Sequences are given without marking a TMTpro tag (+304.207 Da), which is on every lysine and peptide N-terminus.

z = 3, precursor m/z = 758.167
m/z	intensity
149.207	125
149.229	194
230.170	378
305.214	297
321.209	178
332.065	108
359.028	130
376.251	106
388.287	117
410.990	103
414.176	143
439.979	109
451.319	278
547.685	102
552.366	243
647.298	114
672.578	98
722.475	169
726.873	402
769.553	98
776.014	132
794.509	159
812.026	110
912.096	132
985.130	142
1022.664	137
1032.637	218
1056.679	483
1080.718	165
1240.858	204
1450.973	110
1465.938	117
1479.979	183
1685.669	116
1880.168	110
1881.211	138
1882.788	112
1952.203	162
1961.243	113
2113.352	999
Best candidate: AKKPAAAAVTK (99%)
PTMs: only the fixed ones; Calculated mass: 2271.4785 Da; Cleavages seen: 6 of 10; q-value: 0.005; Taxon: Mus musculus; Measured neutral mass: 2271.479 Da
Peaks accounted for: 305.214 = tag ion | 376.251 = b1 | 451.319 = y1 | 552.366 = y2 | 722.475 = y4 | 776.014 = b7²⁺ | 1032.637 = y8 | 1240.858 = b3 | 1479.979 = b6

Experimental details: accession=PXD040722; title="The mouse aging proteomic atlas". Species sampled: Mus musculus. Enzyme used for proteolysis: trypsin. MS instrument: Orbitrap Fusion Lumos.